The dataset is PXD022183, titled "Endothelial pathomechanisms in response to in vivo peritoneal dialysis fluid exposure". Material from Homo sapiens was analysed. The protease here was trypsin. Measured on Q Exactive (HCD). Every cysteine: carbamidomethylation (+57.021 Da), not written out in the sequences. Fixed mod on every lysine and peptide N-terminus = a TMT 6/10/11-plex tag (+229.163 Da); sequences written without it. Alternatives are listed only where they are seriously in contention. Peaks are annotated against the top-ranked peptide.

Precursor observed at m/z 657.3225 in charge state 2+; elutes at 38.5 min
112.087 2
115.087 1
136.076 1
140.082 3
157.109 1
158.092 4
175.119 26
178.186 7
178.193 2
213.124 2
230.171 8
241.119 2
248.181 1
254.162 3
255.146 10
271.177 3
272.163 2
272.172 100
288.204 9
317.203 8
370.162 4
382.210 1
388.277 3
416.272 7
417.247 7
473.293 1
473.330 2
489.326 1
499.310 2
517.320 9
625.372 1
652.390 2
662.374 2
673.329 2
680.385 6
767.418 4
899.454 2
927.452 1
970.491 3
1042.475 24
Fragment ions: 272.17 (y2), 175.12 (y1), 1042.48 (b7), 255.15 (y2-NH3), 517.32 (b3), 230.17 (whole tag), 317.20 (b1), 416.27 (b2), 680.39 (b4), 158.09 (y1-NH3), 767.42 (b5), 388.28 (a2), 254.16 (y2-H2O), 652.39 (a4), 899.45 (a6), 662.37 (b4-H2O), 112.09 (R-NH3 immonium), 499.31 (b3-H2O), 489.33 (a3), 157.11 (y1-H2O), 927.45 (b6), 136.08 (Y immonium)
Match: SVTYSCDPR, 0.99
Chemical formula: C52[13C]4H89N14[15N]O19S
Theoretical neutral mass: 1312.6284 Da
Explained intensity: 81%
Bonds covered: 8 of 8
Source protein: C4b-binding protein alpha chain (C4BPA, P04003)
Location: 198-206
Residues whose order the peaks leave open: none